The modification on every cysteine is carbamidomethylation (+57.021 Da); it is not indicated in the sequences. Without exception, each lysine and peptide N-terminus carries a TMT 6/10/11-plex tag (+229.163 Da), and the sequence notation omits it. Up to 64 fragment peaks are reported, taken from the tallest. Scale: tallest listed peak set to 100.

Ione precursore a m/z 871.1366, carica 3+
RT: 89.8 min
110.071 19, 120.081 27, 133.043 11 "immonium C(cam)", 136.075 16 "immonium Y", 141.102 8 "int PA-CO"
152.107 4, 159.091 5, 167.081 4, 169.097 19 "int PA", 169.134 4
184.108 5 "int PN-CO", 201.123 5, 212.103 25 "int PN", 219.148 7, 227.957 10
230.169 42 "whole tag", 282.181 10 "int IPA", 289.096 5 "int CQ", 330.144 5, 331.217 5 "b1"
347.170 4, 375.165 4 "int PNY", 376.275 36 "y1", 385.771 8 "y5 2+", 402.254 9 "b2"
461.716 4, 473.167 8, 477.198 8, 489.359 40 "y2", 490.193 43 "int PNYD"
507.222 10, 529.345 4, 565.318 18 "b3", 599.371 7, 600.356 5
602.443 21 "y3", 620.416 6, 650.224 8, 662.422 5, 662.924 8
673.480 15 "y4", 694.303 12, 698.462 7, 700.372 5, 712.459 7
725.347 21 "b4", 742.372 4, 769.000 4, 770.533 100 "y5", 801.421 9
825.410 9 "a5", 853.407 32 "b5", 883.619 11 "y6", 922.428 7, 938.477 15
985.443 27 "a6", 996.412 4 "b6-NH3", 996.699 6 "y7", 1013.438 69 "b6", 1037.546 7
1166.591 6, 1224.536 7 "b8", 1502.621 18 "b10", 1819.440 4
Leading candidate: TAYCQCPNYDIIIPAILK - near certain
Theoretical neutral mass: 2610.3955 Da
Mass error: -2.9 ppm
Backbone bonds with an ion: 15 of 17
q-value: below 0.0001
Species: Drosophila melanogaster
Observed mass: 2610.388 Da

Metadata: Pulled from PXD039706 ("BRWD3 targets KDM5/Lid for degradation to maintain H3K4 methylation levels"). Taxon: Drosophila melanogaster. Experimental condition: material: embryos; time: 18-24 h after egg laying; extract: anti-HA immunoprecipitation; mixed conditions: BRWD3-HA IP and Oregon-R control IP, 3 replicates each. For digestion, trypsin was used. Spectra were recorded on Orbitrap Fusion using HCD fragmentation.